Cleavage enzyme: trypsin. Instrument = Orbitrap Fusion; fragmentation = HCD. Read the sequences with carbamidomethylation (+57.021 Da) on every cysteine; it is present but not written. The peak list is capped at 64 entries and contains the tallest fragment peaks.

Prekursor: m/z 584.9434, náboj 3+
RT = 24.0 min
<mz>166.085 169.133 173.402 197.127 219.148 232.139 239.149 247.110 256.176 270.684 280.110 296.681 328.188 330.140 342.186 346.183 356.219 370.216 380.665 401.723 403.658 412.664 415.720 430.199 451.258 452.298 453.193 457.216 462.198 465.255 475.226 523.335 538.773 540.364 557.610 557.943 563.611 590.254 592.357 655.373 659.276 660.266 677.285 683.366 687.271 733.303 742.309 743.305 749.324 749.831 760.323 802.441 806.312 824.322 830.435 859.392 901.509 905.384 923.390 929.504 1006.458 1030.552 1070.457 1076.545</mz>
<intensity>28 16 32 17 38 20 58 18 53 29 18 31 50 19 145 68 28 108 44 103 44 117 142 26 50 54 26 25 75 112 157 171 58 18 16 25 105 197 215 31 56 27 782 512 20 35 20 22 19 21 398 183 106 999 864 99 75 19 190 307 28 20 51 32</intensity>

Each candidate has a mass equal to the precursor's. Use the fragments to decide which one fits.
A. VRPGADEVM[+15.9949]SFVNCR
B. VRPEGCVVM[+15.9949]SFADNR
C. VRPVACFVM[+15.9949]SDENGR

Answer: C

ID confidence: almost certain, 99%
Interpreted peaks:
169.133: int. PV-CO
197.127: int. PV
232.139: y2+
239.149: b2-NH3+
247.110: int. VM[+15.9949]
256.176: b2+
330.140: y6-H2O++
342.186: b6++
346.183: y3+
380.665: y7-CH4SO++
403.658: y7-H2O++
412.664: y7++
415.720: b7++
430.199: y8-CH4SO++
452.298: b4+
453.193: y8-H2O++
457.216: y4-H2O+
462.198: y8++
465.255: b8++
475.226: y4+
523.335: b5+
538.773: b9++
563.611: p-CH4SO+++
590.254: y5+
655.373: a6+
659.276: y6-H2O+
677.285: y6+
683.366: b6+
749.324: y13++
749.831: y13++ 13C
760.323: y7-CH4SO+
802.441: a7+
806.312: y7-H2O+
824.322: y7+
830.435: b7+
859.392: y8-CH4SO+
901.509: a8+
905.384: y8-H2O+
923.390: y8+
929.504: b8+
1006.458: y9-CH4SO+
1070.457: y9+
1076.545: b9+